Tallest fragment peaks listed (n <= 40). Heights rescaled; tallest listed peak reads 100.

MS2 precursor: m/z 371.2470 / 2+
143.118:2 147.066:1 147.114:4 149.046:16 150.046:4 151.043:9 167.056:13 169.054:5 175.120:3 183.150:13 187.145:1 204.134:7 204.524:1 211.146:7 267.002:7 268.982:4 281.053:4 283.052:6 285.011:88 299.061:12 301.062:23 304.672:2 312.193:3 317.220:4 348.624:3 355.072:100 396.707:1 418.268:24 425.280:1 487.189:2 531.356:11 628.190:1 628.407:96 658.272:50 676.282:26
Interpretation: IPITLGK
Confidence: 99%
Close rivals: none close
Precursor error: -0.2 ppm
Backbone bonds with an ion: 6 of 6
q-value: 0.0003
Organism: Homo sapiens
Precursor neutral mass: 740.479 Da
Annotated peaks:
628.407 y6
418.268 y4
183.150 a2
531.356 y5
204.134 y2
211.146 b2
317.220 y3
147.114 y1
312.193 internal PIT
425.280 b4

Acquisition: The sample material stems from Homo sapiens. The study compares the glomerular proteome of two forms of C3 glomerulopathy, dense deposit disease and C3 glomerulonephritis, to explain why deposits appear dense only in dense deposit disease. Glomeruli were laser-microdissected from kidney biopsies of patient cases and controls and analysed by label-free LC-MS/MS. Experimental condition: material: laser-microdissected glomeruli (FFPE kidney biopsy); clinical group: dense deposit disease. Protein digestion was performed with trypsin.